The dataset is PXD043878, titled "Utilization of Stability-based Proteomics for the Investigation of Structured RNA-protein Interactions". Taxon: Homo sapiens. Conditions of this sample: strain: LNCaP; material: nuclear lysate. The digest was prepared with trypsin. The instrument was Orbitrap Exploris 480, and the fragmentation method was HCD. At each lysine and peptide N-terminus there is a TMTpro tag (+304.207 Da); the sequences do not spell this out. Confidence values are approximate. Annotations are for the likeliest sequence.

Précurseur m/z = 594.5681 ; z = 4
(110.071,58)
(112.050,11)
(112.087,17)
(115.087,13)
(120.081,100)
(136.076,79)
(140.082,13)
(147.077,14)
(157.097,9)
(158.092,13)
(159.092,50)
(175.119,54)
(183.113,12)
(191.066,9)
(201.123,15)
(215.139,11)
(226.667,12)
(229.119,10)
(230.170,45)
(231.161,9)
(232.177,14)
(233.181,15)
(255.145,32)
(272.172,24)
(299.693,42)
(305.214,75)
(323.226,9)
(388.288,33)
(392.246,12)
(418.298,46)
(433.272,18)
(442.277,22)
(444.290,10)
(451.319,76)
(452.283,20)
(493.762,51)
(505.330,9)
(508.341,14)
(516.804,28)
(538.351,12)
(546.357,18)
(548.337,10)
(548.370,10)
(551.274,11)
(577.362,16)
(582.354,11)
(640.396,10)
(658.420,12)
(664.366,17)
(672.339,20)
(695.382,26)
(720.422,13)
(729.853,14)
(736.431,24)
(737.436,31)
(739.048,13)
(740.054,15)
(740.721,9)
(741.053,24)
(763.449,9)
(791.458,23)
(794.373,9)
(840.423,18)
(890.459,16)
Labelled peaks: 175.119 (y1) | 272.172 (y2) | 442.277 (y4) | 299.693 (y5 2+) | 493.762 (y8 2+) | 551.274 (y9 2+) | 672.339 (y11 2+) | 729.853 (y12 2+) | 794.373 (y13 2+) | 231.161 (b1 2+) | 516.804 (b6 2+) | 695.382 (b9 2+) | 158.092 (y1-NH3) | 255.145 (y2-NH3) | 658.420 (b3-NH3) | 112.087 (Imm-R-NH3) | 159.092 (Imm-W) | 305.214 (intact tag)
ID: RLTLEDLEDSWDRGIPR
Assignment confidence: confident
Mods: only the fixed ones
Elemental formula: C97[13C]7H168N28[15N]2O33
Explained intensity: 34%
Bonds covered: 10 of 16
Protein match: Pre-mRNA-processing-splicing factor 8 (PRPF8, Q6P2Q9)
Residues: 1402-1418
Residues whose order the peaks leave open: L2-L4, L7-E8, S10-D12, G14-I15